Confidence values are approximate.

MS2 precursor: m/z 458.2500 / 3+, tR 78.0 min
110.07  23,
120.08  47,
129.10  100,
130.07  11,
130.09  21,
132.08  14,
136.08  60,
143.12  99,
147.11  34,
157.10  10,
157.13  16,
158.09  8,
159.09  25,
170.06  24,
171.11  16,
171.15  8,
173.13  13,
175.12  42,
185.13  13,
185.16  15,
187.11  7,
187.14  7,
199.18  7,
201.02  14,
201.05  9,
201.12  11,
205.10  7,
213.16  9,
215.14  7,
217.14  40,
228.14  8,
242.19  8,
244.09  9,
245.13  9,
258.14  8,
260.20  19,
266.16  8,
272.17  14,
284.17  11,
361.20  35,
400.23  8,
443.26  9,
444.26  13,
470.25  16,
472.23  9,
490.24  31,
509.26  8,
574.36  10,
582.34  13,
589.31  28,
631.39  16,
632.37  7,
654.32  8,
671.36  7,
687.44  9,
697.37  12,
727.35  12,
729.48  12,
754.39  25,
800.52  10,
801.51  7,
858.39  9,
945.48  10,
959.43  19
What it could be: {"WIKENIVEWR": "secure"}
Modifications: none
Chemical formula: C65H97N17O16
Error: -1.3 ppm
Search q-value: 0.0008
Protein: Ribose-phosphate pyrophosphokinase 2 (GEV33_011970, A0A8J6HAP2)
Neutral mass: 1371.728 Da
Residues the ladder does not order: W1-K3, E4-N5
Peak labels: 158.09 = y1-NH3, 159.09 = imm W, 175.12 = y1, 272.17 = a2, 361.20 = y2, 472.23 = y3-H2O, 490.24 = y3, 589.31 = y4, 654.32 = b5-NH3, 671.36 = b5, 945.48 = y7

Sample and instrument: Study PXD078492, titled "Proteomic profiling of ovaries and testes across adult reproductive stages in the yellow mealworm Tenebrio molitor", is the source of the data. The analysed material came from Tenebrio molitor. The sample: material: ovary; time: 1 days post-eclosion. enzyme=trypsin. Note that the data were acquired on Q Exactive HF with HCD fragmentation.